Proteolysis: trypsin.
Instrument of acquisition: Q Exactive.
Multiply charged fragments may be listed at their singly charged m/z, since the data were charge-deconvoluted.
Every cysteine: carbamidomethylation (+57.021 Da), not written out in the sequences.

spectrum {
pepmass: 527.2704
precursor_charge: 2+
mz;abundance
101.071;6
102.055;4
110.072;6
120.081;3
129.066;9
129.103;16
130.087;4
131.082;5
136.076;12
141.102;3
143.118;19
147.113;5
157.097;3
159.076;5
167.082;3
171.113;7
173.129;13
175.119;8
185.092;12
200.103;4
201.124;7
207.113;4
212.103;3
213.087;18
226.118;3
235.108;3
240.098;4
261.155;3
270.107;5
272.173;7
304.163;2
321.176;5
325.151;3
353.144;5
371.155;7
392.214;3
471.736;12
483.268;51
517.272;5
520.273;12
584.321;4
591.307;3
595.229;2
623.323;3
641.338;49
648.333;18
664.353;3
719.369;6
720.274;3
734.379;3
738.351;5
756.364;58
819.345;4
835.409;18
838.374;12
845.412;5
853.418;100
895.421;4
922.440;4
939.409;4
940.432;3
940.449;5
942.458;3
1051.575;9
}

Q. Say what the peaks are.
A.
175.119 y1
272.173 y2
483.268 y4
584.321 y5
641.338 y6
321.176 y6²⁺
756.364 y7
853.418 y8
940.449 y9
201.124 b2
623.323 y6-H2O
738.351 y7-H2O
835.409 y8-H2O
922.440 y9-H2O
173.129 a2
131.082 int(GT-CO)
157.097 int(SP-CO)
159.076 int(GT)
167.082 int(SP-H2O)
185.092 int(SP)
212.103 int(PN)
213.087 int(PD)
270.107 int(PDG)
371.155 int(PDGT)

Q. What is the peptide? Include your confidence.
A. LSPDGTPNPR (99%)

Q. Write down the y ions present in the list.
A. y1, y2, y4, y5, y6, y7, y8 and y9.

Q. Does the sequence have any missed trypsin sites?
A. No site was missed.

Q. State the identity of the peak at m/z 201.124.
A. Peak m/z 201.124 -> b2: the first 2 residues (LS), charge 1+.